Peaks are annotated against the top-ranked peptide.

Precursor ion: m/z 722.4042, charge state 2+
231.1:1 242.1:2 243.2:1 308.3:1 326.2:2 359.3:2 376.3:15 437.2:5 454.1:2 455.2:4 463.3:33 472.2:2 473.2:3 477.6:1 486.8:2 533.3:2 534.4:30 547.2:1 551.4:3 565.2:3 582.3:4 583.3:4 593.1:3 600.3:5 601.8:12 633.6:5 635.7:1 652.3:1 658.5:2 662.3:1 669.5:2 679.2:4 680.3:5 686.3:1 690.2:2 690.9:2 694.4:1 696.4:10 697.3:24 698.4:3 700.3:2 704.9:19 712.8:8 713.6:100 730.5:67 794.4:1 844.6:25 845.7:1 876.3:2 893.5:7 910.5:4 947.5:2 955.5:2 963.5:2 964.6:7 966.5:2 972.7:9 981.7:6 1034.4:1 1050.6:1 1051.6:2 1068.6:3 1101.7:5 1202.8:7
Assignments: {"y1 +K[+229.1629]": 376.3, "y2 +S": 463.3, "y3 +A": 534.4, "y4 +V": 633.6, "y5 +P": 730.5, "y6 +N": 844.6, "y7 +Q": 972.7, "y7 2+": 486.8, "y8 +E": 1101.7, "y8 2+": 551.4, "y9 +T": 1202.8, "y9 2+": 601.8, "y10 2+ +L": 658.5, "b5": 600.3, "b8 +NPV": 910.5, "b9 +A": 981.7, "b10 +S": 1068.6, "y1-NH3": 359.3, "b3-NH3": 326.2, "b4-H2O": 454.1, "b4-NH3": 455.2, "b5-H2O": 582.3, "b5-NH3": 583.3, "b6-H2O": 696.4, "b6-NH3": 697.3, "b8-NH3": 893.5, "b9-NH3": 964.6, "prec-H2O 2+": 713.6, "b6-NH3 13C": 698.4, "y6 13C": 845.7}
Sequence: QLTEQNPVASK[+229.1629]
Probability correct: 99%
Theoretical neutral mass: 1442.7932 Da
Precursor mass error: +0.4 ppm
Matched intensity: 82%
Bond coverage: 10 of 10
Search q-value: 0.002
Species: Paratrimastix pyriformis
Measured neutral mass: 1442.794 Da
Residues the ladder does not order: none

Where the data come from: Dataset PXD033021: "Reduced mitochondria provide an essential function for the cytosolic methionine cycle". Derived from Paratrimastix pyriformis. The sample: material: cells; tmt channels: differential centrifugation subcellular fractions (LOPIT). The digestion used trypsin. Fragment spectra were generated by CID and measured on Orbitrap Fusion. Fragments were measured at unit resolution, so match them within 0.5 m/z.